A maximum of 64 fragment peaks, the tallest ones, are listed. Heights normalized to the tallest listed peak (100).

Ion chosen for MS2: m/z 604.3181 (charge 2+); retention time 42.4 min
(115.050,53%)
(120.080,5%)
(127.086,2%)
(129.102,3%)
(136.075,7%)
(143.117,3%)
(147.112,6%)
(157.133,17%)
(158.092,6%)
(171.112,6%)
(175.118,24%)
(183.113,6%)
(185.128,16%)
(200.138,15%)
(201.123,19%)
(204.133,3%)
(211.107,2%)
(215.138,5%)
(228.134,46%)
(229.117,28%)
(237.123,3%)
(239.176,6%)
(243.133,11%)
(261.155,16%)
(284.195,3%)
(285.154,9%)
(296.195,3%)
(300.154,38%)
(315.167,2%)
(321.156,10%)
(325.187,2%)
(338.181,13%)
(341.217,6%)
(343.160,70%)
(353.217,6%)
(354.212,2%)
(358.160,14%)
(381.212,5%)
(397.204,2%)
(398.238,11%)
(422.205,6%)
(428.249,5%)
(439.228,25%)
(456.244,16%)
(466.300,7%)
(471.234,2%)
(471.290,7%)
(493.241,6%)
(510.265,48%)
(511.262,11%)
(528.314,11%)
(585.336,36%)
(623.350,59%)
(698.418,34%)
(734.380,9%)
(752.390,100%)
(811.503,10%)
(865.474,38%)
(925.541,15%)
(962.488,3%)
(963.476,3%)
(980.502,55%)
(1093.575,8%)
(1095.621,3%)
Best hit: [Carbamyl]-ALDIEIATYR (about even); or [Carbamyl]-ALDLEIATYR (about even)
Neutral mass: 1206.622 Da
Fragment ions (top candidate): y6 (752.390), b3 (343.160), y5 (623.350), y8 (980.502), b1 (115.050), y4 (510.265), b2 (228.134), y7 (865.474), int. LD (229.117), y3 (439.228), y1 (175.118), int. LD-28 (201.123), int. IA-28 (157.133), int. IA (185.128), b4 (456.244), a2 (200.138), int. DIE (358.160), y2 (338.181), int. IE (243.133), y2-17 (321.156), y6-18 (734.380), y9 (1093.575), Y immonium (136.075), y4-17 (493.241), y1-17 (158.092), y3-17 (422.205), a4 (428.249), int. IE-28 (215.138), y8-18 (962.488), y8-17 (963.476), a3 (315.167)

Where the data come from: Material from Homo sapiens was analysed. Recorded for this sample: run type: fraction series; strain: MHCC97H; material: cells; health: hepatocellular carcinoma; method: Q Exactive, data-dependent LC-MS/MS. Fragmented using HCD.